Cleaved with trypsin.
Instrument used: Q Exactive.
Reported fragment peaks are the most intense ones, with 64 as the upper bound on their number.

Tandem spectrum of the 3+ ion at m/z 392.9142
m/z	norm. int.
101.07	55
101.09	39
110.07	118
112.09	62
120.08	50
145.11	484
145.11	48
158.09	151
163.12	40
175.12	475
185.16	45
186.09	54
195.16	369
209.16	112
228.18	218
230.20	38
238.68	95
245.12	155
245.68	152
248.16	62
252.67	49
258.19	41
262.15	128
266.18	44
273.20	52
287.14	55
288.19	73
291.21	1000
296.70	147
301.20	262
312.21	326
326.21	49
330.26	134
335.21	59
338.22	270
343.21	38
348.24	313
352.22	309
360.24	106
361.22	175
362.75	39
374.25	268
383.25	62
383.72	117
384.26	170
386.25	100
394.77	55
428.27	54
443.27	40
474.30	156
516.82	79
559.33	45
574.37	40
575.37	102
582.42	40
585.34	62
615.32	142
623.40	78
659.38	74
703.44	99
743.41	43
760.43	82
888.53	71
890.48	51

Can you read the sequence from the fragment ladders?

A precursor at m/z 392.9142 with charge 3+ means a neutral mass of 1175.721 Da.

y ions in order from the C-terminus, measured from water plus a proton (19.018):
y1 175.12: +156.10 = R
y2 262.15: +87.03 = S
y3 361.22: +99.07 = V
y4 474.30: +113.08 = L/I
y6 659.38: +185.08 = tentatively A + N, or G + Q, order unknown
y7 760.43: +101.05 = T
Taking the last y ion from MH+ leaves 416.30 = K(+144.10) with the terminal +144.10

b ladder as read from the N-terminus, with a proton (1.007) as the base:
b ion 575.37: +574.36 = a gap, left open
b ion 703.44: +128.07 = Q

Between the cleavages of b 575.37 and y 659.38, by the precursor mass: 57.01 = G

(itraq4)-K(itraq4)TGQLVSR matches; calculated mass 1175.723 Da. The steps do not tell L from I, so the letters chosen there are not shown by the ladders.

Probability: 0.99
Assigned peaks:
101.07 → Q immonium
112.09 → R-NH3 immonium
145.11 → whole tag
158.09 → y1-NH3
175.12 → y1
209.16 → b1(2+)
245.12 → y2-NH3
262.15 → y2
287.14 → int TGQ
288.19 → b3(2+)
343.21 → y3-H2O
352.22 → b4(2+)
361.22 → y3
474.30 → y4
575.37 → b3
585.34 → y5-NH3
659.38 → y6
703.44 → b4
760.43 → y7